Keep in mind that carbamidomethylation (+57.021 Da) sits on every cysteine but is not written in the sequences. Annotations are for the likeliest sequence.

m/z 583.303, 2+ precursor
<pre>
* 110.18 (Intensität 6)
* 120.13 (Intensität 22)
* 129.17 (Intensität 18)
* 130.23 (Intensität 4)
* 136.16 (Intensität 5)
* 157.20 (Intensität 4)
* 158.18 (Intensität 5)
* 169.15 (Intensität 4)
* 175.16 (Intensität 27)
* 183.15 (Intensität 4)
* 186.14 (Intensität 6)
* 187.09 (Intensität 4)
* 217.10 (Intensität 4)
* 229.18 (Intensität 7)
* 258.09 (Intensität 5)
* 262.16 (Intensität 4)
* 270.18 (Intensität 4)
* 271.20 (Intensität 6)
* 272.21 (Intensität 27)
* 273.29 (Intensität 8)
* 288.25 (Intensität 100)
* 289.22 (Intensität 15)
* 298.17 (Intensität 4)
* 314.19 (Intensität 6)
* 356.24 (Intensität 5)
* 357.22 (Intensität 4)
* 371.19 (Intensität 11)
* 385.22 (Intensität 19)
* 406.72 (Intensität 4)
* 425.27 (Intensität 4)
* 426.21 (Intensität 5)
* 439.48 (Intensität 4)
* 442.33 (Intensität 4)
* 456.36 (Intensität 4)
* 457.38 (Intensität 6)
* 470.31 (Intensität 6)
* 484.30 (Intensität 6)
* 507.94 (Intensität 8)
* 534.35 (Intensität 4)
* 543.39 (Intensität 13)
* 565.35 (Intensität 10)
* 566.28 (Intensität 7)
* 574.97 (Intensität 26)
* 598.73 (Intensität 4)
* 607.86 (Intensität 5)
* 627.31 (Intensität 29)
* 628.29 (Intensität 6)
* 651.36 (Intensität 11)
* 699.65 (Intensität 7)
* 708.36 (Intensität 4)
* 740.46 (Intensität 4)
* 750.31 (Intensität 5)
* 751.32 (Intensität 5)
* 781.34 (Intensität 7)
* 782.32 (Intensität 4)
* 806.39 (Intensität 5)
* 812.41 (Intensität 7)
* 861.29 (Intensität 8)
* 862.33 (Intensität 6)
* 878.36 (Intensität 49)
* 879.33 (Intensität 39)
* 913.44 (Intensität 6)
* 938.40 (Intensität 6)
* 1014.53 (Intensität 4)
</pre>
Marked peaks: 175.16 [y1 +R]; 288.25 [y2 +I]; 566.28 [y4 +YD]; 781.34 [y7 +ASG]; 385.22 [b3 +RID]; 456.36 [b4 +A]; 543.39 [b5 +S]; 272.21 [b5++]; 878.36 [b8 +GYD]; 157.20 [y1-H2O]; 158.18 [y1-NH3]; 271.20 [y2-NH3]; 861.29 [b8-NH3]; 129.17 [a1]; 136.16 [imm(Y)]; 782.32 [y7 isotope]; 862.33 [b8-NH3 isotope]
Call: RIDASGYDIR
Estimated probability: 0.99
Alternatives: none
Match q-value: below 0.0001; Precursor neutral mass: 1164.591 Da

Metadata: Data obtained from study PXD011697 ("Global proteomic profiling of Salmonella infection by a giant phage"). Taxonomy: Salmonella phage SPN3US. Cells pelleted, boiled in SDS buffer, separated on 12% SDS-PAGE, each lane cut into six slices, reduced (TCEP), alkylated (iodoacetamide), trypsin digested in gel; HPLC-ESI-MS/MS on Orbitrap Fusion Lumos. Experimental condition: material: cells; medium: M9CA medium with glucose. Proteins were digested with trypsin. MS used: Orbitrap Fusion Lumos. Fragments were measured at unit resolution, so match them within 0.5 m/z.